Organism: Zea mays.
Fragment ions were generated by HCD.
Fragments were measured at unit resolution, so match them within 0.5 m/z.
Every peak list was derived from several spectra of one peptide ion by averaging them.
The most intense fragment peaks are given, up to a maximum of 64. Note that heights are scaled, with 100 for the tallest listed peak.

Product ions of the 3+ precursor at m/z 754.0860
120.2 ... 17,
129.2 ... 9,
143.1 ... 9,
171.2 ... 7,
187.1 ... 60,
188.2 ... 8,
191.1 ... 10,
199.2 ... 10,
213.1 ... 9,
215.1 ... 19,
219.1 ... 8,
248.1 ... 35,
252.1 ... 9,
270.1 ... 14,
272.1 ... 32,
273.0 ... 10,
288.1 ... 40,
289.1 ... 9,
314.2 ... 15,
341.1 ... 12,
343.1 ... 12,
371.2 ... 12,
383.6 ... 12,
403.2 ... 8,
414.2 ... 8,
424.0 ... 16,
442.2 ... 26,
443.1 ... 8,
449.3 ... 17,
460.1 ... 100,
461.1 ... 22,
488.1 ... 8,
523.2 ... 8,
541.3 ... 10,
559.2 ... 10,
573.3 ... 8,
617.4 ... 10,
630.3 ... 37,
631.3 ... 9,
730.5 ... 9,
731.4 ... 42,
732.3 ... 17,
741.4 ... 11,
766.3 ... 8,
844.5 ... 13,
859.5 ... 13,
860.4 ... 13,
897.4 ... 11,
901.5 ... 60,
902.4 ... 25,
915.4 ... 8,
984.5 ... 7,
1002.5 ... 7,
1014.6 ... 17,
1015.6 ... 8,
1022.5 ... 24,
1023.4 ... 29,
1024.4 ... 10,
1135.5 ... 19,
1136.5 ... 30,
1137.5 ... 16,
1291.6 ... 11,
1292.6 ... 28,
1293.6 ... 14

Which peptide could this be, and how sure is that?
FAPTAATVSSSLLLGITGLPDTK - high

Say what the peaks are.
248.1	y2
460.1	y4
573.3	y5
630.3	y6
731.4	y7
844.5	y8
901.5	y9
1014.6	y10
219.1	b2
488.1	b5
559.2	b6
442.2	y4-H2O
541.3	b6-H2O
741.4	b8-H2O
915.4	b10-H2O
1002.5	b11-H2O
191.1	a2
288.1	a3
120.2	imm(F)
443.1	y4-H2O isotope
461.1	y4 isotope
631.3	y6 isotope
732.3	y7 isotope
902.4	y9 isotope
1015.6	y10 isotope

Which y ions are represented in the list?
y2, y4, y5, y6, y7, y8, y9 and y10.